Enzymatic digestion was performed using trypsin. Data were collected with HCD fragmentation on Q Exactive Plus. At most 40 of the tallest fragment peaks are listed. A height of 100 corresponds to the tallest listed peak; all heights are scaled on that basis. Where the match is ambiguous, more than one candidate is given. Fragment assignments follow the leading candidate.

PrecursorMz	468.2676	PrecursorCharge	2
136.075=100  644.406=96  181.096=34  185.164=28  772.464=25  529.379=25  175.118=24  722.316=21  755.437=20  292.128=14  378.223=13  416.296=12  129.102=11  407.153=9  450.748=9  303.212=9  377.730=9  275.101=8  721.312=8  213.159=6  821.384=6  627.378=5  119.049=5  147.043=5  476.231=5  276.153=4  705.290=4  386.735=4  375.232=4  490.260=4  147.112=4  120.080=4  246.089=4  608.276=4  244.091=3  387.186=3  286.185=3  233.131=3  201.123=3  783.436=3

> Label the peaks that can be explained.
136.075 = imm Y, 175.118 = y1+, 244.091 = int(QD), 275.101 = b2-NH3+, 286.185 = y2-NH3+, 292.128 = b2+, 303.212 = y2+, 377.730 = y6-H2O++, 378.223 = y6-NH3++, 386.735 = y6++, 407.153 = b3+, 416.296 = y3+, 529.379 = y4+, 627.378 = y5-NH3+, 644.406 = y5+, 755.437 = y6-NH3+, 772.464 = y6+

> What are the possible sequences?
{"YQDLIKR": "99%"}

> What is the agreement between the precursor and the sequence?
Error -3.2 ppm vs. calculated m/z 468.2691.

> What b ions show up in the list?
b2 and b3.

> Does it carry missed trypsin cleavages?
Yes, 1: after K6.

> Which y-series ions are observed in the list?
y1, y2, y3, y4, y5 and y6.